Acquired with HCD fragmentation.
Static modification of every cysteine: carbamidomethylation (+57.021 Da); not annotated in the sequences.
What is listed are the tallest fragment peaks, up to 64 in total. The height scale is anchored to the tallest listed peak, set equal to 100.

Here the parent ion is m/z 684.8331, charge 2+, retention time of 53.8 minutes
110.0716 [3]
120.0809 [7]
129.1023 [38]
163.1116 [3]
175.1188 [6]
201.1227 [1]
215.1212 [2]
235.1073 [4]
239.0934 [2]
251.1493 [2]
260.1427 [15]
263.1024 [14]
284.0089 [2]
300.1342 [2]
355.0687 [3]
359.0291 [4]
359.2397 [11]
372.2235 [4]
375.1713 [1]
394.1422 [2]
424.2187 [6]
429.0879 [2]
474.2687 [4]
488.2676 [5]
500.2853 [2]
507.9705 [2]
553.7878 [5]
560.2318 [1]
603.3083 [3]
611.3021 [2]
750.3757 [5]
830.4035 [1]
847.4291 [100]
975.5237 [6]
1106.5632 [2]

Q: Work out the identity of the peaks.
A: 120.0809 -> immonium F | 175.1188 -> y(1) | 235.1073 -> a(2) | 260.1427 -> int MK | 263.1024 -> b(2) | 359.2397 -> y(3) | 375.1713 -> b(6)-NH3++ | 394.1422 -> b(3) | 424.2187 -> y(7)++ | 474.2687 -> y(4) | 488.2676 -> y(8)++ | 553.7878 -> y(9)++ | 560.2318 -> int PFEDA | 603.3083 -> y(5) | 611.3021 -> y(10)++ | 750.3757 -> y(6) | 830.4035 -> y(7)-NH3 | 847.4291 -> y(7) | 975.5237 -> y(8) | 1106.5632 -> y(9)

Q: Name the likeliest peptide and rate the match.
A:
1) FDMKPFEDALR (confidence 99%)

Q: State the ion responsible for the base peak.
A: Assignment for m/z 847.4291: y(7), i.e. the last 7 residues (PFEDALR), charge 1+.

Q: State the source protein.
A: SHC-transforming protein 1 (SHC1, P29353), residues 459 to 469.

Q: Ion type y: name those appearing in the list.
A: y1, y3, y4, y5, y6, y7, y8, y9 and y10.